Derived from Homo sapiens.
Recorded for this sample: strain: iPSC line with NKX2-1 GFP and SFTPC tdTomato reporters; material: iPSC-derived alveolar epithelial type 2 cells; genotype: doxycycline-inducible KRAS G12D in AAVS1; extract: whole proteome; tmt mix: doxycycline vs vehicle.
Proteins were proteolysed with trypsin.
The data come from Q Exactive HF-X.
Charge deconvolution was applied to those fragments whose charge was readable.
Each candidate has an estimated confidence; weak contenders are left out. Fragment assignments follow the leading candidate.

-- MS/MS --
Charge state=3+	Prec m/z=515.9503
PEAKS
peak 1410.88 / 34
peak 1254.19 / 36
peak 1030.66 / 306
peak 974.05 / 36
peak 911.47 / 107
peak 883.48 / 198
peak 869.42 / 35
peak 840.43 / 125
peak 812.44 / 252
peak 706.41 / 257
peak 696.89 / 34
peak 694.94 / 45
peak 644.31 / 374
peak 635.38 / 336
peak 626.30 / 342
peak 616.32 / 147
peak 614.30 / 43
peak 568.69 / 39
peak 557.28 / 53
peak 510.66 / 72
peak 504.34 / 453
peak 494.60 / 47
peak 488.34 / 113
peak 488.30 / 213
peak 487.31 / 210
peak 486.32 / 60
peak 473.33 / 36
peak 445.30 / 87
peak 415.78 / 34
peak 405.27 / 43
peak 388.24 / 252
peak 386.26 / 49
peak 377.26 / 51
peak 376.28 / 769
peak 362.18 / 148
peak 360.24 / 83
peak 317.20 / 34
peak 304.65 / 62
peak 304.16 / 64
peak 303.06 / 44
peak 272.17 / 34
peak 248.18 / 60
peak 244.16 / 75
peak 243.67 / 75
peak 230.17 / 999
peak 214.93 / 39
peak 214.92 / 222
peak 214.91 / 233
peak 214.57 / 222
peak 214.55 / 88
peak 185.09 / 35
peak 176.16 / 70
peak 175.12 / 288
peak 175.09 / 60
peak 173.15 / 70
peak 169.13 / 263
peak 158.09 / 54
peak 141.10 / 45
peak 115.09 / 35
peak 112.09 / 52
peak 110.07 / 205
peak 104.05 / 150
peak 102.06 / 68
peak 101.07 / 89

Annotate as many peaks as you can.
376.28 is y1 +K[TMT6plex], 504.34 is y2 +Q, 635.38 is y3 +M, 706.41 is y4 +A, 557.28 is b6, 644.31 is b7 +S, 840.43 is b9 +PV, 911.47 is b10 +A, 486.32 is y2-H2O, 487.31 is y2-NH3, 244.16 is y2-NH3²⁺, 626.30 is b7-H2O, 362.18 is b8-H2O²⁺, 616.32 is a7, 812.44 is a9, 883.48 is a10, 101.07 is Q immonium, 104.05 is M immonium, 112.09 is R-NH3 immonium, 230.17 is intact tag

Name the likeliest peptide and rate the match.
ARGQGSSPVAMQK[TMT6plex]
ID confidence: 99%